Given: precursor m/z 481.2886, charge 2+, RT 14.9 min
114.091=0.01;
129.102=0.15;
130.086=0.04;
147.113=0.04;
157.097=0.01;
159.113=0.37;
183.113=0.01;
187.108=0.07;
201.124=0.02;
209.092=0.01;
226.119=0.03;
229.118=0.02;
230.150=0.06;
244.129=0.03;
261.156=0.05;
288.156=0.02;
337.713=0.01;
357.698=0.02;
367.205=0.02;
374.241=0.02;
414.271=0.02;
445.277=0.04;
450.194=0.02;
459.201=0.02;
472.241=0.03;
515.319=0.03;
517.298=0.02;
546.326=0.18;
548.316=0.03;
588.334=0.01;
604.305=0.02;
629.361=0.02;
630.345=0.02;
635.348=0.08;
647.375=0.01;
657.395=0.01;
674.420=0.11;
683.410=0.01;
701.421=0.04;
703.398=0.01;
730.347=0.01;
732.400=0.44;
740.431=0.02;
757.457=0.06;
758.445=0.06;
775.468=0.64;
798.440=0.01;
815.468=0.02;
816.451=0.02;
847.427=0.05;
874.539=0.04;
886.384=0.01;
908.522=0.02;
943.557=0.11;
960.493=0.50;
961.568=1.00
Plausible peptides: {"SVTKTALNK": "99%"}
PTMs: none
Molecular formula: C41H76N12O14
Precursor mass error: +2.3 ppm
Cleavages seen: 8 of 8
Taxon: Homo sapiens
Neutral mass: 960.563 Da
Residues whose order the peaks leave open: none
Explained peaks:
  147.11 y1 +K
  261.16 y2 +N
  374.24 y3 +L
  445.28 y4 +A
  546.33 y5 +T
  674.42 y6 +K
  337.71 y6(2+)
  775.47 y7 +T
  874.54 y8 +V
  187.11 b2 +SV
  288.16 b3 +T
  517.30 b5 +KT
  588.33 b6 +A
  701.42 b7 +L
  815.47 b8 +N
  129.10 y1-18
  130.09 y1-17
  244.13 y2-17
  657.40 y6-17
  757.46 y7-18
  758.45 y7-17
  683.41 b7-18
  798.44 b8-17
  159.11 a2
  961.57 parent
  183.11 int. VT-18
  201.12 int. VT
  230.15 int. TK
  414.27 int. KTAL

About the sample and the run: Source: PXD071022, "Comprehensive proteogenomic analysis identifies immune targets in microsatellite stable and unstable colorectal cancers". Sample species: Homo sapiens. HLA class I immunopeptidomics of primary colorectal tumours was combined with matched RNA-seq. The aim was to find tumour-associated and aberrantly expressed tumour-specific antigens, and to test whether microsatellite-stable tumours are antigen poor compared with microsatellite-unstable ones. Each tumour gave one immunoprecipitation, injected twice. Recorded for this sample: material: primary tumor tissue (colon); clinical group: colorectal adenocarcinoma; extract: HLA class I peptides (W6/32 immunoprecipitation). The peptides were measured without protease digestion. Analysis was carried out on Orbitrap Ascend.